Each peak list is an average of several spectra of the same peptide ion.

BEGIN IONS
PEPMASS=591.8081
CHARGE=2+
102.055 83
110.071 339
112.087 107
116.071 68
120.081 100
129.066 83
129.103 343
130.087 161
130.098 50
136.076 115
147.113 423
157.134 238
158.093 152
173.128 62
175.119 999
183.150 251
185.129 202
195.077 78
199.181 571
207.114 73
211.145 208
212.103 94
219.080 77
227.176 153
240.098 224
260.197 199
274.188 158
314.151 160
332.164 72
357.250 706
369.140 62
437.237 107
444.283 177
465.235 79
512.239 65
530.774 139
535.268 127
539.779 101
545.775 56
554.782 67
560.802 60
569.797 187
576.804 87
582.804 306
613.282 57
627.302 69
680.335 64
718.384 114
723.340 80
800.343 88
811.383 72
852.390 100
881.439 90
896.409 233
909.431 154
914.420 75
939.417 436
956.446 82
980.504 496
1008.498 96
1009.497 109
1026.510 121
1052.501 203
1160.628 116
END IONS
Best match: IISESGTAAGVR and a sodium ion in place of a proton (+21.982 Da), position not fixed by the fragments
Confidence: secure
Protein match: Alanine--tRNA ligase (alaS, P00957); Residues: 682-693; Species: Escherichia coli
Interpreted peaks:
| m/z | ion |
|---|---|
| 175.119 | y1 |
| 199.181 | a2 |
| 980.504 | a11 |
| 939.417 | y10-17 |
| 582.804 | p-18(2+) |
| 1052.501 | y11-17 |
| 274.188 | y2 |
| 909.431 | b10 |
| 227.176 | b2 |
| 158.093 | y1-17 |
| 535.268 | y11(2+) |
| 718.384 | y8 |
| 1009.497 | b11 isotope |
| 112.087 | imm. R-17 |
| 437.237 | a4 |
| 1008.498 | b11 |
| 881.439 | a10 |
| 956.446 | y10 |
| 465.235 | b4 |

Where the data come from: The sample under study is from Escherichia coli. Precursors were fragmented using HCD.